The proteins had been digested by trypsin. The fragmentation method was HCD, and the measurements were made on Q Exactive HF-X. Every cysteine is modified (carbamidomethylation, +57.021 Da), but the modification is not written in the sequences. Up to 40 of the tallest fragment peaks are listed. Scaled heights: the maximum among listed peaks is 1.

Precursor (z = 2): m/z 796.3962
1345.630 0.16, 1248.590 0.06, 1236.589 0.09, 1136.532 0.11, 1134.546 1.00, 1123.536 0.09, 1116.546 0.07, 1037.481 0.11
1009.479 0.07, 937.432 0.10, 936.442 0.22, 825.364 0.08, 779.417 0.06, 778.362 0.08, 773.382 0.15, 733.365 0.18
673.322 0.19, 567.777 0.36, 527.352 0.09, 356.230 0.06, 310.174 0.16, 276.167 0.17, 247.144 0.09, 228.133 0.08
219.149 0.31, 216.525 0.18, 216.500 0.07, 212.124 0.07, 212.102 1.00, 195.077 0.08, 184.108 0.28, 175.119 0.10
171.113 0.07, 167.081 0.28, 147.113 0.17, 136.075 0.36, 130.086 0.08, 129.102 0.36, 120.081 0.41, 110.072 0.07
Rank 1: FVPNPTYSNYVYK
Reliability: 0.99
Competing matches: none in contention
Error: +3.8 ppm | Intensity explained: 72% | Backbone bonds with an ion: 8 of 12 | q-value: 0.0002 | Order not shown by the fragments: F1-V2, S8-V11
Peak annotations:
120.081: F immonium
129.102: y1-H2O
130.086: y1-NH3
136.075: Y immonium
147.113: y1
184.108: int(PN-CO)
212.102: int(PN)
219.149: a2
247.144: b2
310.174: y2
567.777: y9²⁺
673.322: y11²⁺
773.382: y6
936.442: y7
1037.481: y8
1116.546: y9-H2O
1134.546: y9
1248.590: y10
1345.630: y11